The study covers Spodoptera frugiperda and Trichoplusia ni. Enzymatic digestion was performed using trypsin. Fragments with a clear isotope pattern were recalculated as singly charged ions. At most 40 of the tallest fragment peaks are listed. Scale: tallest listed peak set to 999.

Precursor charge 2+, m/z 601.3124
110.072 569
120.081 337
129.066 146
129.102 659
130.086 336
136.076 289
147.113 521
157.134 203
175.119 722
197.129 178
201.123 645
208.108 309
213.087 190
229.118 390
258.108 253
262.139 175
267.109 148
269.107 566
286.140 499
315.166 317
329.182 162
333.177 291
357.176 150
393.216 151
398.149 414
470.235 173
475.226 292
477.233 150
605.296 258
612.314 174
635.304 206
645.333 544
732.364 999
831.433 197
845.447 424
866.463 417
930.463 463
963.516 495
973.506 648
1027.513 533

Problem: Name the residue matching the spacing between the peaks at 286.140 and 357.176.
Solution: The step is 71.036; alanine (A) has residue mass 71.037 and matches it.

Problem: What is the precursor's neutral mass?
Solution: With 1.00728 as the proton mass, (m/z − 1.00728) × 2 = 1200.610 Da.

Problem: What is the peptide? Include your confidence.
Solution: VEGALSGLGGADR
Conf.: 99%

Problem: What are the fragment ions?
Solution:
mz,ion
129.07,internal GA
175.12,y1
201.12,a2
229.12,b2
258.11,internal EGA
286.14,b3
315.17,internal SGLG
329.18,a4
357.18,b4
475.23,y5
645.33,y7
732.36,y8
845.45,y9
973.51,y11
1027.51,b12

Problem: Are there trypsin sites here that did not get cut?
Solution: Zero missed sites.

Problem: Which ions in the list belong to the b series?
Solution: b2, b3, b4 and b12.